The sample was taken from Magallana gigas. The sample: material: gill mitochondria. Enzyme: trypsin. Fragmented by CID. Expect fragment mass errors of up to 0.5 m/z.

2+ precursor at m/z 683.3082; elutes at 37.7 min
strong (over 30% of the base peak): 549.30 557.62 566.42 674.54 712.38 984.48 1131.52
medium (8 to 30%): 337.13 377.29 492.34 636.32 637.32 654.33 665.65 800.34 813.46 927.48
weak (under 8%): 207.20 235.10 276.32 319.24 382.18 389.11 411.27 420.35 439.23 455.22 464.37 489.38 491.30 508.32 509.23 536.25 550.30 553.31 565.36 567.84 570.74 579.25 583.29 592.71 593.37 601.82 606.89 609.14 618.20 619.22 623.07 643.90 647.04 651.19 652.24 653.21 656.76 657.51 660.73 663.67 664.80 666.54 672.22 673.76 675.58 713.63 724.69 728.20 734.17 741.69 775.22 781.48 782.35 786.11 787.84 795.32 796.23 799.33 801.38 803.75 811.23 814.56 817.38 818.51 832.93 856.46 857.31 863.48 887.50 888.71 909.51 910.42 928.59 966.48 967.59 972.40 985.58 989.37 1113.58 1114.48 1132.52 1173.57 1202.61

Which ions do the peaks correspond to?
y(2) (276.32), y(3) (377.29), y(4) (492.34), y(5) (549.30), y(6) (712.38), y(7) (813.46), y(8) (927.48), y(9) (984.48), y(10) (1131.52), y(10)^2 (566.42), y(11)^2 (601.82), b(2) (235.10), b(3) (382.18), b(4) (439.23), b(5) (553.31), b(6) (654.33), b(7) (817.38), b(9) (989.37), y(7)-18 (795.32), y(8)-18 (909.51), y(9)-18 (966.48), y(10)-17 (1114.48), b(5)-17 (536.25), b(6)-18 (636.32), b(6)-17 (637.32), b(7)-18 (799.33), b(7)-17 (800.34), b(8)-18 (856.46), b(8)-17 (857.31), a(2) (207.20), precursor-18^2 (674.54), y(5) iso1 (550.30), y(7)-18 iso1 (796.23), b(7)-17 iso1 (801.38), y(7) iso1 (814.56), b(7) iso1 (818.51), y(8) iso1 (928.59), y(9) iso1 (985.58), y(10) iso1 (1132.52)

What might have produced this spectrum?
YAFGNTYGDTTR
Estimated confidence: high
Alternative assignments: -

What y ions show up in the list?
y2, y3, y4, y5, y6, y7, y8, y9, y10 and y11.